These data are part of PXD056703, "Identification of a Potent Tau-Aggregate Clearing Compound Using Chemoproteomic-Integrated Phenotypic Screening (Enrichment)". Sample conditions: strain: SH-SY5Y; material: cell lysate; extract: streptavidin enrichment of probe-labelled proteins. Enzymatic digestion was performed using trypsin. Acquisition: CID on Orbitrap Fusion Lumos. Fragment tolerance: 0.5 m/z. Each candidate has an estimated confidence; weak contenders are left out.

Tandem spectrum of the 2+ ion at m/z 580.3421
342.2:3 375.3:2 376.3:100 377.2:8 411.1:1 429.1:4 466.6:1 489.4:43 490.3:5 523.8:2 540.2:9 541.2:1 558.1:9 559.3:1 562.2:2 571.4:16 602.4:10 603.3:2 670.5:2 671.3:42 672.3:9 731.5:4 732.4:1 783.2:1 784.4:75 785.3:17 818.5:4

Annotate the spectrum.
y1 +K[+229.1629] = 376.3, y2 +L = 489.4, y3 +L = 602.4, b5 = 558.1, b6 +L = 671.3, b7 +L = 784.4, b5-H2O = 540.2, p-H2O²⁺ = 571.4, y1 13C = 377.2, y2 13C = 490.3, b5-H2O 13C = 541.2, b5 13C = 559.3, y3 13C = 603.3, b6 13C = 672.3, b7 13C = 785.3

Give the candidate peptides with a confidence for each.
LDEEALLK[+229.1629]
Certainty: 90%
Competing matches: LDEAELLK[+229.1629] [10%]

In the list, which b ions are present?
b5, b6 and b7.